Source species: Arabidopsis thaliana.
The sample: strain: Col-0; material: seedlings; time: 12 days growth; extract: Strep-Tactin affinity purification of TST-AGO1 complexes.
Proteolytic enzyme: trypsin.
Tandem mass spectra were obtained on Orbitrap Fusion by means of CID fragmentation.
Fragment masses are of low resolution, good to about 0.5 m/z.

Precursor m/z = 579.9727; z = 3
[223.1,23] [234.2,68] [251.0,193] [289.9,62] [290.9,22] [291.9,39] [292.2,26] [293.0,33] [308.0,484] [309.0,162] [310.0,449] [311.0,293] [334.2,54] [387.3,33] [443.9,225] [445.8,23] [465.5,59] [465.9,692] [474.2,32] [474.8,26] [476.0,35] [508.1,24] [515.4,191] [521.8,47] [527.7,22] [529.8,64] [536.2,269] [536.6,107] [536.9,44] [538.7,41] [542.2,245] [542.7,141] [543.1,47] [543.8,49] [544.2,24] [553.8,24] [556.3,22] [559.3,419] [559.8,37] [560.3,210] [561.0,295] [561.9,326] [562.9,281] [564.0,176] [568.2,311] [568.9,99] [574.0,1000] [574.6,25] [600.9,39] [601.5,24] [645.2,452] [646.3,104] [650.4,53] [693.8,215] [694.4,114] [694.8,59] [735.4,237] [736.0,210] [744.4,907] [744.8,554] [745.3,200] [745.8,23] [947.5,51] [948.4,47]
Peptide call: IHTSVNANQKPNGTTR
Confidence in the match: firm
Other contenders: none found
Mods: none
Monoisotopic mass: 1736.8918 Da
Bond coverage: 5 of 15
Assigned peaks: y6 (645.2); y11 2+ (600.9); y12 2+ (650.4); y13 2+ (693.8); y14 2+ (744.4); b2 (251.0); y14-H2O 2+ (735.4); b3-H2O (334.2); b9-H2O (947.5); a2 (223.1); prec-H2O 3+ (574.0); y6 isotope (646.3)